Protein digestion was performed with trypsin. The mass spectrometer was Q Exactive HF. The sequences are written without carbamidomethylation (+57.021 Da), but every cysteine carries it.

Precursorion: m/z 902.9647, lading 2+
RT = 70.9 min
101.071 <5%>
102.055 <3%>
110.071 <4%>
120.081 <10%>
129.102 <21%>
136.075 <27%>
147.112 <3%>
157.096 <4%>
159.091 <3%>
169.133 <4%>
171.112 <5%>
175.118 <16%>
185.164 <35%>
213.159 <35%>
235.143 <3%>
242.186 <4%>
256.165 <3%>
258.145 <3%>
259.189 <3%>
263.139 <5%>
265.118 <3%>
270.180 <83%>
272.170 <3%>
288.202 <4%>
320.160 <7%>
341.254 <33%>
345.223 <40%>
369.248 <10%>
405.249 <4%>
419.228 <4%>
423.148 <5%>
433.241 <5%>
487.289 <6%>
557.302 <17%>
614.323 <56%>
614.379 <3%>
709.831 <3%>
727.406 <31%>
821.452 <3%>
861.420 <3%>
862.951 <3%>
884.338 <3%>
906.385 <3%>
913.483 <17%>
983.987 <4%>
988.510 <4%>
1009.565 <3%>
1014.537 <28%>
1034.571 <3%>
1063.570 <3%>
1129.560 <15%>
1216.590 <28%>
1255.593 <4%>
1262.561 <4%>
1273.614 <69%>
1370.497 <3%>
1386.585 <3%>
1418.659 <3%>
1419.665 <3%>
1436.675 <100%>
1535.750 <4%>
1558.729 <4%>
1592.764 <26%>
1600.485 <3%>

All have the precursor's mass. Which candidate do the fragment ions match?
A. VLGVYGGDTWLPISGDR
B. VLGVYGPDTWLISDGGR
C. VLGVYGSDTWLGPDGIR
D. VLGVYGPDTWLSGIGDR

Answer: C
b and y ions matched: 9 for A, 9 for B, 17 for C and 9 for D.

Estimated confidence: 99%
Peaks accounted for: int GV-CO = 129.10 | Imm-Y = 136.08 | int GV = 157.10 | Imm-W = 159.09 | int LG = 171.11 | y(1) = 175.12 | a(2) = 185.16 | b(2) = 213.16 | int VY-CO = 235.14 | a(3) = 242.19 | int VY = 263.14 | b(3) = 270.18 | y(2) = 288.20 | int GVY = 320.16 | a(4) = 341.25 | y(3) = 345.22 | b(4) = 369.25 | int YGSD = 423.15 | int LGVY = 433.24 | y(5) = 557.30 | y(6) = 614.32 | y(13)-H2O^2 = 709.83 | y(7) = 727.41 | y(8) = 913.48 | y(9) = 1014.54 | y(10) = 1129.56 | y(11) = 1216.59 | y(12)-H2O = 1255.59 | y(12) = 1273.61 | y(13)-H2O = 1418.66 | y(13)-H2O iso1 = 1419.67 | y(13) = 1436.68 | y(14) = 1535.75 | y(15) = 1592.76